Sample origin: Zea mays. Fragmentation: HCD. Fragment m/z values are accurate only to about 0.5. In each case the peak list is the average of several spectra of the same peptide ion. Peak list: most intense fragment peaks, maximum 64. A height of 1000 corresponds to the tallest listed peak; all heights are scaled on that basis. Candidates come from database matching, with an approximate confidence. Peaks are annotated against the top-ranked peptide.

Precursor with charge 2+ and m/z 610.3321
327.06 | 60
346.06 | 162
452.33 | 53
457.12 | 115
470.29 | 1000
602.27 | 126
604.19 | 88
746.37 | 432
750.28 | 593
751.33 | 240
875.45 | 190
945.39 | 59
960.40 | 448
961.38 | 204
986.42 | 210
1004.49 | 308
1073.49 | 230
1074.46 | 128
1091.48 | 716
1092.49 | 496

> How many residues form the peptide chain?
A total of 10 residues.

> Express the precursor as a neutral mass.
1218.650 Da [(m/z − 1.00728) × 2].

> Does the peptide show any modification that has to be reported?
Modifications to report: none.

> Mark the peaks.
y4 (470.29), y6 (746.37), y7 (875.45), y8 (1004.49), y9 (1091.48), b6 (750.28), b8 (960.40), b9 (1073.49), y4-H2O (452.33), y8-H2O (986.42), b3-H2O (327.06), b4-NH3 (457.12), b5-NH3 (604.19), precursor-NH3^2 (602.27), b6 M+1 (751.33), b8 M+1 (961.38), y9 M+1 (1092.49)

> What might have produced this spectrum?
{"KSEEFEPLLK": 0.99}

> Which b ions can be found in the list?
b6, b8 and b9.

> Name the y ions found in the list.
y4, y6, y7, y8 and y9.